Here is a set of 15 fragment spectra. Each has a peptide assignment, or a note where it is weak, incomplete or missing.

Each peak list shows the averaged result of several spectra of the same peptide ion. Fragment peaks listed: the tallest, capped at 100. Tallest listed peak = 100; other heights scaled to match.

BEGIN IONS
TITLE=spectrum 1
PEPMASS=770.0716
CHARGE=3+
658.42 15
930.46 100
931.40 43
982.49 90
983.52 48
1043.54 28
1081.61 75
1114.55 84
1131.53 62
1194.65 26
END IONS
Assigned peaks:
982.49	y8
1081.61	y9 +V
1194.65	y10 +I
930.46	b10
1043.54	b11 +L
1114.55	b12 +A
931.40	b10+i
983.52	y8+i
First choice: DRESGGTGLGLAIVETAIQQHR [0.60]

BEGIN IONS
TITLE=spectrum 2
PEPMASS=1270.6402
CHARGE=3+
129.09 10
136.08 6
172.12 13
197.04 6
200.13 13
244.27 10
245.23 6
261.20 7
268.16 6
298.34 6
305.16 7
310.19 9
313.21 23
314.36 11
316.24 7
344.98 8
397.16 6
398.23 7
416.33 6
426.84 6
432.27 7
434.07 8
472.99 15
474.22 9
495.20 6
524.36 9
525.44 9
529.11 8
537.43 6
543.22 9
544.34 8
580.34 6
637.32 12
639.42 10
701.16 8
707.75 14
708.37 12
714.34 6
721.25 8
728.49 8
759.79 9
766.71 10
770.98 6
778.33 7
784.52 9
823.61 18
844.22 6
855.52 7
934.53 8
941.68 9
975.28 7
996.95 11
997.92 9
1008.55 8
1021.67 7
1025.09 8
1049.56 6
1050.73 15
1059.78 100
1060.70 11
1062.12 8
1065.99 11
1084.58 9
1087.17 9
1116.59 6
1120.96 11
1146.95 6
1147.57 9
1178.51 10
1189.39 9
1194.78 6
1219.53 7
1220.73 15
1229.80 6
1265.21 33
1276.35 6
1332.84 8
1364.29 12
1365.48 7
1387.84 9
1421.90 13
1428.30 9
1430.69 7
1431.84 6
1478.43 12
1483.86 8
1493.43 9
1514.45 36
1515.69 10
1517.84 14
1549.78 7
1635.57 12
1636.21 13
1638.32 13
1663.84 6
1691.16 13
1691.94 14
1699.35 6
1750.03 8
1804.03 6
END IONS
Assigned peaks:
310.19	y2 +YK
996.95	y16^2
1025.09	y17^2 +G
1146.95	y19^2 +PF
1364.29	y22^2 +N(deam)RY
1421.90	y23^2 +D
1478.43	y24^2 +L
200.13	b2 +QA
313.21	b3 +I
784.52	b7
855.52	b8 +A
1517.84	b13
759.79	b13^2
129.09	y1-H2O
397.16	b4-NH3
524.36	b5-H2O
637.32	b6-H2O
172.12	a2
136.08	imm Y
First choice: QAITQLEALDN(deam)RYPFGPYSQQVQLDLIYAYYK [0.90]

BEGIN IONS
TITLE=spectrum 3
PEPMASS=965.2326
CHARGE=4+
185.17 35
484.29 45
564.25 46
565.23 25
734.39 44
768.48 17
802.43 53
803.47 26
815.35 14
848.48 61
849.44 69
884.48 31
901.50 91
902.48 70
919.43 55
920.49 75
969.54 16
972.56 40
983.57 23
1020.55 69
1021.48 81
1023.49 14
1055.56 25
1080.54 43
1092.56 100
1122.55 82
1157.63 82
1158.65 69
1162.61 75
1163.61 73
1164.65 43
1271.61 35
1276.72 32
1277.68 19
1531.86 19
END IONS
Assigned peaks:
564.25	y5
734.39	y7 +GI
848.48	y8 +N
919.43	y9 +A
1020.55	y10 +T
1162.61	y12 +AA
1531.86	y16
802.43	b8
901.50	b9 +V
972.56	b10 +A
1157.63	b12 +GQ
884.48	b9-NH3
803.47	b8+i
1158.65	b12+i
First choice: FAGDLGQLVAGQIMQSPAGQTQQGQALAATANGIDSNTK [0.90]

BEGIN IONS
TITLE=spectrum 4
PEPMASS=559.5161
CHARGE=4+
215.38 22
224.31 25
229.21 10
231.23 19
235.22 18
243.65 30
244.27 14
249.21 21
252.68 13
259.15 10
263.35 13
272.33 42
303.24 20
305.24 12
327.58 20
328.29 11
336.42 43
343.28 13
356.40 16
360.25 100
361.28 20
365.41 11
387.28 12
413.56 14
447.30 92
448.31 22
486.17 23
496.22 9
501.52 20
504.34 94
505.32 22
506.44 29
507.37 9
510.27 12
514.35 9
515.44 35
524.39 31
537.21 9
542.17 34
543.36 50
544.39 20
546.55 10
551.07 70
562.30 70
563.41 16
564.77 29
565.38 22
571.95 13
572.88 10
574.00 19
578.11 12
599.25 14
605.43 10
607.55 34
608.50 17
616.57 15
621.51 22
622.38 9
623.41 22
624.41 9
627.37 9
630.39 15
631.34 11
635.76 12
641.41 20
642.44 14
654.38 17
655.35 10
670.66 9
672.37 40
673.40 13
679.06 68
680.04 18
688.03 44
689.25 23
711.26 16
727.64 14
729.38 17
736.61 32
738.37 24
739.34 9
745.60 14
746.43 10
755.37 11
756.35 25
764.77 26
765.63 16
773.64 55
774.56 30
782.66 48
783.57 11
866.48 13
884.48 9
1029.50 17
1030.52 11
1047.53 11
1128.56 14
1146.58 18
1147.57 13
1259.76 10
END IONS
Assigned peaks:
303.24	y2 +QR
360.25	y3 +G
447.30	y4 +S
224.31	y4^2
504.34	y5 +G
746.43	y8 +GQG
542.17	b4
641.41	b5 +V
756.35	b6 +D
884.48	b7 +K
1047.53	b8 +Y
524.39	b8^2
1146.58	b9 +V
574.00	b9^2
1259.76	b10 +L
630.39	b10^2
688.03	b11^2 +D
745.60	b12^2 +N(deam)
672.37	y7-NH3
729.38	y8-NH3
259.15	b2-H2O
738.37	b6-H2O
1029.50	b8-H2O
1128.56	b9-H2O
679.06	b11-H2O^2
736.61	b12-H2O^2
249.21	a2
866.48	b15^2 or b7-H2O
361.28	y3+i
448.31	y4+i
505.32	y5+i
673.40	y7-NH3+i
1147.57	b9+i
First choice: EFQHVDKYVLDN(deam)GQGGSGQR [0.99]

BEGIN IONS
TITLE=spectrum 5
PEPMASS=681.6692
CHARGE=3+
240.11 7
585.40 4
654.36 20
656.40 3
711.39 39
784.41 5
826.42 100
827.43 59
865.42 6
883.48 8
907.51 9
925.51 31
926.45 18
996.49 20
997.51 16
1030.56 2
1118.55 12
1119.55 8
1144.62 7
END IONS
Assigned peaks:
654.36	y6
711.39	y7 +G
826.42	y8 +N(deam)
925.51	y9 +V
996.49	y10 +A
585.40	b5
1118.55	b10
656.40	y13-H2O^2
240.11	b2-H2O
784.41	b7-NH3
883.48	b8-NH3
1030.56	b9-NH3
827.43	y8+i
926.45	y9+i
997.51	y10+i
1119.55	b10+i
First choice: EKNNVESVFAVN(deam)GFGFAGR [0.90]

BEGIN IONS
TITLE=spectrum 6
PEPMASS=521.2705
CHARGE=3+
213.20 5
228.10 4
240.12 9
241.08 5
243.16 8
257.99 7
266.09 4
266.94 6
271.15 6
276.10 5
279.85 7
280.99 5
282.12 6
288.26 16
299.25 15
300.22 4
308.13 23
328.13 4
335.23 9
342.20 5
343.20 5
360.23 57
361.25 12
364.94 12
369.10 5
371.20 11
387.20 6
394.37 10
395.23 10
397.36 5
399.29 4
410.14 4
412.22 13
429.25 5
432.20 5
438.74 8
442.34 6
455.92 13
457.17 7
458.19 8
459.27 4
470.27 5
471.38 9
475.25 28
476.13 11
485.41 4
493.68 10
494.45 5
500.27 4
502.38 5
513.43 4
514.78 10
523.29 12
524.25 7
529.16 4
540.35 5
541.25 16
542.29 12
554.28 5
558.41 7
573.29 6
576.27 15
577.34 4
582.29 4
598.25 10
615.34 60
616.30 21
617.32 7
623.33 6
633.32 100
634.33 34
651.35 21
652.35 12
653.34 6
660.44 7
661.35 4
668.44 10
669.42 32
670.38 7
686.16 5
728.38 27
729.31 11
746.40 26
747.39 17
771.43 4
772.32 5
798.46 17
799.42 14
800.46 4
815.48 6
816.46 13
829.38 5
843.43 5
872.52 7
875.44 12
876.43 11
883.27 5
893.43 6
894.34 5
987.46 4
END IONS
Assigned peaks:
360.23	y3 +GQR
475.25	y4 +N(deam)
576.27	y5 +T
633.32	y6 +G
746.40	y7 +L
893.43	y8 +F
299.25	b3 +QAV
412.22	b4 +L
541.25	b5 +E
669.42	b6 +Q
816.46	b7 +F
342.20	y3-H2O
343.20	y3-NH3
458.19	y4-NH3
615.34	y6-H2O
728.38	y7-H2O
875.44	y8-H2O
282.12	b3-NH3
523.29	b5-H2O
651.35	b6-H2O
798.46	b7-H2O
361.25	y3+i
476.13	y4+i
577.34	y5+i
634.33	y6+i
670.38	b6+i
729.31	y7-H2O+i
First choice: QAVLEQFLGTN(deam)GQR [0.99]

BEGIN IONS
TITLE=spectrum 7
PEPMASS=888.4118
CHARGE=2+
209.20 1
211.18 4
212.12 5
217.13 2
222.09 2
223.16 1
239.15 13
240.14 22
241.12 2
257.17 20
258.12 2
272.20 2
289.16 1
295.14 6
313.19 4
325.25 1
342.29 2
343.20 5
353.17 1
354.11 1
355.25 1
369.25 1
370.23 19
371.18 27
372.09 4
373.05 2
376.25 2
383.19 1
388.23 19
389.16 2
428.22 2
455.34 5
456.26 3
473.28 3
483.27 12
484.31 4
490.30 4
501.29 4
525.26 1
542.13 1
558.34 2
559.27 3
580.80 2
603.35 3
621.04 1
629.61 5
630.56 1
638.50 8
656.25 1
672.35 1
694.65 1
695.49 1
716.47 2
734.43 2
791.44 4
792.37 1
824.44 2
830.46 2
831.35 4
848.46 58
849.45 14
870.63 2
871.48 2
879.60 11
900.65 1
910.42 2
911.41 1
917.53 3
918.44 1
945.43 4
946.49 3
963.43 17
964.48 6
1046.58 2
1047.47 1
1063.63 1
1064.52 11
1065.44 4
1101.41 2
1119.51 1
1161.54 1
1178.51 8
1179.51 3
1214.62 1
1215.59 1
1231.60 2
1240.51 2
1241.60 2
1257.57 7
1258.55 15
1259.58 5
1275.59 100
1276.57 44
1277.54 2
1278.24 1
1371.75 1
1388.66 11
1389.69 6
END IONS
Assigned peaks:
376.25	y3 +SNR
490.30	y4 +N
603.35	y5 +L
734.43	y6 +M
791.44	y7 +G
848.46	y8 +G
963.43	y9 +N(deam)
1064.52	y10 +T
1178.51	y11 +N
1275.59	y12 +P
638.50	y12^2
1388.66	y13 +L
824.44	y15^2 +QM
257.17	b2 +QQ
388.23	b3 +M
501.29	b4 +L
272.20	y2-NH3
716.47	y6-H2O
831.35	y8-NH3
945.43	y9-H2O
1257.57	y12-H2O
1258.55	y12-NH3
239.15	b2-H2O
240.14	b2-NH3
370.23	b3-H2O
371.18	b3-NH3
483.27	b4-H2O
879.60	precursor-H2O^2
372.09	b3-NH3+i
389.16	b3+i
792.37	y7+i
849.45	y8+i
964.48	y9+i
1065.44	y10+i
1179.51	y11+i
1259.58	y12-NH3+i
1276.57	y12+i
1389.69	y13+i
First choice: QQMLPNTN(deam)GGMLNSNR [0.99]

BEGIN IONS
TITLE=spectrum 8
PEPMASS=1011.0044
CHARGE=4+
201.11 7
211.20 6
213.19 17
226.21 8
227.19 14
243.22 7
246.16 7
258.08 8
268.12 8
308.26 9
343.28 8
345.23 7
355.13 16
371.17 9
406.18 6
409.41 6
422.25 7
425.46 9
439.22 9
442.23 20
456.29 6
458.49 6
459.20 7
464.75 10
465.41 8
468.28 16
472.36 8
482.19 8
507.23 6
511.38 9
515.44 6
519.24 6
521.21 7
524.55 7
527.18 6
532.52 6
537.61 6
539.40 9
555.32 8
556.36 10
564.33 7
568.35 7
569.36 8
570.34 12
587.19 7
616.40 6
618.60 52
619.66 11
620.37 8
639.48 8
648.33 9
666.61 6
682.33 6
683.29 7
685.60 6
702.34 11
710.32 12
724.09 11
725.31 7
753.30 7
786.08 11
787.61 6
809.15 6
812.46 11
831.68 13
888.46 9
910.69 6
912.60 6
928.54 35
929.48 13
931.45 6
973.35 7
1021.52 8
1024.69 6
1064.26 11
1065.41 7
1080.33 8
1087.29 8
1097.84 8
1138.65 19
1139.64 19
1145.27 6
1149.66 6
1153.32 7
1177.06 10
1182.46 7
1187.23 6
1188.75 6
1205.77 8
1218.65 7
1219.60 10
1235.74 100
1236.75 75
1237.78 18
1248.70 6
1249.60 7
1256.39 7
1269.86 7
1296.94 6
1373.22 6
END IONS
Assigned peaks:
345.23	y3 +GLR
442.23	y4 +P
555.32	y5 +L
702.34	y6 +F
928.54	y8 +PE
464.75	y8^2
1138.65	y10 +PL
1235.74	y11 +P
618.60	y11^2
710.32	b6
468.28	b8^2 +PQ
1248.70	b11 +EIA
1218.65	y11-NH3
682.33	a6
929.48	y8+i
1236.75	y11+i
First choice: AAFEQYPQEIAC(cam)IIVEPVAGN(deam)MNC(cam)VPPLPEFLPGLR [0.45] or AAFEQYPQEIAC(cam)IIVEPVAGNMN(deam)C(cam)VPPLPEFLPGLR [0.40]

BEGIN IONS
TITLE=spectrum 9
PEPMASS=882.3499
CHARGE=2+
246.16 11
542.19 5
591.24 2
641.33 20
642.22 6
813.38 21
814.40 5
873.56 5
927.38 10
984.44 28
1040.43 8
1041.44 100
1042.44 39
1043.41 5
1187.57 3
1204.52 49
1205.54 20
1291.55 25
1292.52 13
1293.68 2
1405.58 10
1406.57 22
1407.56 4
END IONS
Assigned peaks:
246.16	y2 +AR
641.33	y5 +MTY
813.38	y7 +GD
927.38	y8 +N
984.44	y9 +G
1041.44	y10 +G
1204.52	y11 +Y
1291.55	y12 +S
1405.58	y13 +N
1187.57	y11-NH3
542.19	b6-H2O
873.56	precursor-H2O^2
642.22	y5+i
814.40	y7+i
1042.44	y10+i
1205.54	y11+i
1292.52	y12+i
First choice: GN(deam)GENSYGGNGDMTYAR [0.85] or GNGEN(deam)SYGGNGDMTYAR [0.10]

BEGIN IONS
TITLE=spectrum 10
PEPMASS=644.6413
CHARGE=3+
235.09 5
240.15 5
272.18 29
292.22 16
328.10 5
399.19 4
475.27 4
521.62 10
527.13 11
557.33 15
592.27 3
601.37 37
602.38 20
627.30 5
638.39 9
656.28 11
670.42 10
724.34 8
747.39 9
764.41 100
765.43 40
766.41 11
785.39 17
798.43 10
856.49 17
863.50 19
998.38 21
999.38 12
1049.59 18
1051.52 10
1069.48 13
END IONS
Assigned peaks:
601.37	y5
764.41	y6 +Y
863.50	y7 +V
1049.59	y9 +DA
272.18	b3 +AEA
998.38	b11
1069.48	b12 +A
747.39	y6-NH3
1051.52	b12-H2O
765.43	y6+i
999.38	b11+i
First choice: AEAAN(deam)GN(deam)GPVDAVYQAINR [0.90]

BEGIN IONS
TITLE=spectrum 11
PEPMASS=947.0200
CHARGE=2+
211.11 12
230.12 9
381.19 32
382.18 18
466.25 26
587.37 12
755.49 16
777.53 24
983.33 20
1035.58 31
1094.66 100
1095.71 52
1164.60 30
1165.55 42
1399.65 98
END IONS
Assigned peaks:
755.49	y7
1094.66	y10 +LPE
211.11	b2-NH3
1095.71	y10+i
First choice: LNDVEDILPESLPLGIR [0.60]

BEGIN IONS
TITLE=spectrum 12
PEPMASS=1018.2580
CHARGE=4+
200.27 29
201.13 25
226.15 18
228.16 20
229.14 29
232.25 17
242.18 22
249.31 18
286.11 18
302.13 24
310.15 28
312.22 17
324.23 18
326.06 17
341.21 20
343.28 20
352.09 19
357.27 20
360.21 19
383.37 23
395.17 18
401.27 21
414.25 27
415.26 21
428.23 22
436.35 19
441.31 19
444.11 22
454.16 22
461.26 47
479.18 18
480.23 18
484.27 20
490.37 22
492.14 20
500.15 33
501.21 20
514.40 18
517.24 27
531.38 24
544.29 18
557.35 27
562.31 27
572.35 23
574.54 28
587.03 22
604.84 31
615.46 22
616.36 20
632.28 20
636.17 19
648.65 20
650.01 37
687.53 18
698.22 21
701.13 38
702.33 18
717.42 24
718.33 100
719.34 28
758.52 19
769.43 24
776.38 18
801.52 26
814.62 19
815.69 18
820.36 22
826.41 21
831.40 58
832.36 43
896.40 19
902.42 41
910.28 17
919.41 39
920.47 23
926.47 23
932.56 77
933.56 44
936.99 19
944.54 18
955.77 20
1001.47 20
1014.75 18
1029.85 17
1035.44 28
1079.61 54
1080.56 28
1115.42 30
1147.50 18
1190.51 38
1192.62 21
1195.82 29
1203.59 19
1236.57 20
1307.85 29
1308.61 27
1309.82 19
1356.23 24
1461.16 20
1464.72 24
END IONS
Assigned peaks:
232.25	y2 +GR
360.21	y3 +Q
461.26	y4 +T
718.33	y6 +QE
831.40	y7 +I
932.56	y8 +T
1079.61	y9 +F
1192.62	y10 +L
1307.85	y11 +D
286.11	b3 +LAT
562.31	b5 +EF
820.36	b8 +SGN
919.41	b9 +V
1115.42	b11 +PV
544.29	b5-H2O
902.42	b9-NH3
719.34	y6+i
920.47	b9+i
933.56	y8+i
1080.56	y9+i
First choice: LATEFSGNVPVLN(deam)AGDGSNQHPTQTLLDLFTIQETQGR [0.45] or LATEFSGNVPVLNAGDGSN(deam)QHPTQTLLDLFTIQETQGR [0.40]

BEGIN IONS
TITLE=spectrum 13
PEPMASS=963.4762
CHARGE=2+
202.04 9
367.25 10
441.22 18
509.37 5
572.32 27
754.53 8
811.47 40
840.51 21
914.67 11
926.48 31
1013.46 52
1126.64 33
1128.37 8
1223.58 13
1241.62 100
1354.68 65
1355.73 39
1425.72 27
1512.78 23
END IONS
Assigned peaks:
441.22	y4
754.53	y7 +LIS
811.47	y8 +G
926.48	y9 +D
1013.46	y10 +S
1126.64	y11 +L
1241.62	y12 +D
1354.68	y13 +I
1425.72	y14 +A
1512.78	y15 +S
572.32	b6
1223.58	y12-H2O
840.51	y17-H2O^2
1355.73	y13+i
First choice: DLANSAIDLSDGLISDLGH [0.99]

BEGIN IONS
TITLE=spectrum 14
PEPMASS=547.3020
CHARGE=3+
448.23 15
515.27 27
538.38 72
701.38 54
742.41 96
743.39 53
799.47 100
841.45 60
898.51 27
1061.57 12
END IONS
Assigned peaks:
515.27	y4
799.47	y7 +VGQ
898.51	y8 +V
1061.57	y9 +Y
742.41	b6
841.45	b7 +V
448.23	b4-H2O
743.39	b6+i
First choice: HNTLLYVVGQDKPR [0.90]

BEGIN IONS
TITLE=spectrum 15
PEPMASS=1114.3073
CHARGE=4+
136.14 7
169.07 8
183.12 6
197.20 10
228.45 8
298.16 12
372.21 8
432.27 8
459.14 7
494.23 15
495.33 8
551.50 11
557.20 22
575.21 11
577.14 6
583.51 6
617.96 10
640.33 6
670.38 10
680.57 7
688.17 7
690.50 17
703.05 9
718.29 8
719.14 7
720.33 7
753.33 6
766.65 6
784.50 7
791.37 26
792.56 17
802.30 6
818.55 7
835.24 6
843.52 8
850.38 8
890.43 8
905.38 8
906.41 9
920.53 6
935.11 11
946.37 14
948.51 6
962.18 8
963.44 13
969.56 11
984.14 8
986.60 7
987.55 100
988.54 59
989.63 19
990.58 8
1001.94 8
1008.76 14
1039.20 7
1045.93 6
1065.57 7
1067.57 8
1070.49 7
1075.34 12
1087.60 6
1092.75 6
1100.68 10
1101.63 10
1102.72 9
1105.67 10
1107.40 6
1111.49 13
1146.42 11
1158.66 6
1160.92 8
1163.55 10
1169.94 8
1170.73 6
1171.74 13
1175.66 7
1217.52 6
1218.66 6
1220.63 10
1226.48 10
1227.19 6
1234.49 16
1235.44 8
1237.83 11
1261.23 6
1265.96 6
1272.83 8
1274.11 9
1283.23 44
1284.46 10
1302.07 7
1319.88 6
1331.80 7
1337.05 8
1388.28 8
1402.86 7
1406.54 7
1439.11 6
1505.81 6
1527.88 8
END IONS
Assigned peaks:
575.21	y7
690.50	y8 +N(deam)
791.37	y9 +T
890.43	y10 +V
987.55	y11 +P
494.23	y11^2
1100.68	y12 +I
1171.74	y13 +A
1505.81	y31^2
372.21	b4
850.38	b8
963.44	b9 +L
1163.55	b11 +EA
1234.49	b12 +A
617.96	b12^2
1067.57	b21^2
1226.48	b24^2 +GM(ox)I
969.56	y11-H2O
298.16	b3-NH3
670.38	b7-NH3
1146.42	b11-NH3
946.37	b9-NH3 or y20^2
136.14	imm Y
988.54	y11+i
1235.44	b12+i
First choice: QVSGDEAYLEAAPLAELHAPAGM(ox)ILPVTSGDYAIPVTN(deam)GSGAVGK [0.90]

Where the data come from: The sample is from Escherichia coli. Fragmented by HCD. MS2 resolution: low (0.5 m/z tolerance).